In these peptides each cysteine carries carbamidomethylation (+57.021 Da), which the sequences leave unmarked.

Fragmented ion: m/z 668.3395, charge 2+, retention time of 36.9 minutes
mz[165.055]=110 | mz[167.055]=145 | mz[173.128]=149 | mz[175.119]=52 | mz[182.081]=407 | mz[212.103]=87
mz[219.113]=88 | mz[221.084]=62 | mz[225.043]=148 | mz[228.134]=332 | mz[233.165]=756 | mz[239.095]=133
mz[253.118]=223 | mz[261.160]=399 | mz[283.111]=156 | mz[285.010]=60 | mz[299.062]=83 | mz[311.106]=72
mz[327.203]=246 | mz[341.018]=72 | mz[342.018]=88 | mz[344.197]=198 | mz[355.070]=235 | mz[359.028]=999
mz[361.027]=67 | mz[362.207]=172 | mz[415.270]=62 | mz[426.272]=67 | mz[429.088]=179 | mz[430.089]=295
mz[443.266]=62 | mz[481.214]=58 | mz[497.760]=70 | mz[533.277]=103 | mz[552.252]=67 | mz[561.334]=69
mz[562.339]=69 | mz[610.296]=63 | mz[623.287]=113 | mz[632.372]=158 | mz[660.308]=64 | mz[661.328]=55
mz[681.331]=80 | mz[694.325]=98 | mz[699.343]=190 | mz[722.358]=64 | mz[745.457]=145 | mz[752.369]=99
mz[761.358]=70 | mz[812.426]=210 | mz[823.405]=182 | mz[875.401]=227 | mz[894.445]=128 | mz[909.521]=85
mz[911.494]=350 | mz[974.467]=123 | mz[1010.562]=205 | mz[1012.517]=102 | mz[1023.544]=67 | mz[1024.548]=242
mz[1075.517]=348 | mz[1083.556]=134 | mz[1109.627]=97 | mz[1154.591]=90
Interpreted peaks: 182.081 y1+ +Y | 253.118 y2+ +A | 660.308 y7+ | 761.358 y8+ +T | 875.401 y9+ +N | 974.467 y10+ +V | 1075.517 y11+ +T | 261.160 b2+ +LF | 362.207 b3+ +T | 1012.517 b10+ | 1083.556 b11+ +A | 1154.591 b12+ +A | 344.197 b3-H2O+ | 443.266 b4-H2O+ | 497.760 b10-H2O++ | 533.277 b11-H2O++ | 233.165 a2+
Leading candidate: LFTVNTGHAAAAY
Reliability: 99%
Modifications: none
Elemental formula: C61H90N16O18
Calculated monoisotopic mass: 1334.6619 Da
Precursor mass error: +1.9 ppm
Residues whose order the peaks leave open: L1-F2, G7-A10

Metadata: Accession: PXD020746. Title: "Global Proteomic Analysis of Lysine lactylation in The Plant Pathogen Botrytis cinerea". The sample: organism: Botrytis cinerea; strain: B05.10; material: mycelium; genotype: wild type; medium: YEPD; extract: anti-lactyllysine enriched tryptic peptides. Cleavage enzyme: trypsin. The spectra come from Q Exactive HF, and fragmentation was by HCD.